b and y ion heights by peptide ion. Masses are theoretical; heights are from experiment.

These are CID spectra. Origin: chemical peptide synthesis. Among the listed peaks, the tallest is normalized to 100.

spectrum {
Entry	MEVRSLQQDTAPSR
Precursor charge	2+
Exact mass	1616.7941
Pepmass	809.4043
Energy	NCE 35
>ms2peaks
261.090  2 (b2)
359.204  5 (y3)
360.159  1 (b3)
430.241  4 (y4)
516.260  3 (b4)
531.289  70 (y5)
629.829  1 (y11(2+))
646.315  5 (y6)
679.363  100 (y12(2+))
716.376  2 (b6)
774.374  5 (y7)
844.435  2 (b7)
902.433  4 (y8)
972.493  3 (b8)
1015.517  5 (y9)
1087.520  75 (b9)
1102.549  13 (y10)
1188.568  3 (b10)
1259.605  11 (b11)
1443.690  2 (b13)
}

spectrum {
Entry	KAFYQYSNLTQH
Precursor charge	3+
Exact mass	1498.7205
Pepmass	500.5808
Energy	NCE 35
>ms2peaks
156.077  30 (y1)
200.139  4 (b2)
249.637  9 (y4(2+))
284.135  9 (y2)
306.659  9 (y5(2+))
319.668  33 (b5(2+))
347.208  9 (b3)
350.175  22 (y6(2+))
385.183  100 (y3)
401.200  28 (b6(2+))
431.706  26 (y7(2+))
444.716  96 (b7(2+))
495.736  2 (y8(2+))
510.271  28 (b4)
558.280  69 (b9(2+))
577.267  13 (y9(2+))
608.803  20 (b10(2+))
612.310  63 (y5)
638.330  57 (b5)
650.801  9 (y10(2+))
672.833  17 (b11(2+))
686.320  31 (y11(2+))
699.342  48 (y6)
801.393  28 (b6)
862.405  19 (y7)
888.425  9 (b7)
1002.468  13 (b8)
}

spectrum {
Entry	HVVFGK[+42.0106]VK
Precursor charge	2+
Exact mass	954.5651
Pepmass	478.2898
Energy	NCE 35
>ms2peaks
147.113  4 (y1)
237.135  41 (b2)
242.139  3 (b4(2+))
246.181  3 (y2)
310.692  1 (y5(2+))
336.203  8 (b3)
355.703  4 (b6(2+))
405.237  5 (b7(2+))
409.760  2 (y7(2+))
416.287  4 (y3)
473.308  5 (y4)
540.293  1 (b5)
620.377  17 (y5)
710.398  5 (b6)
719.445  100 (y6)
809.467  7 (b7)
818.513  20 (y7)
}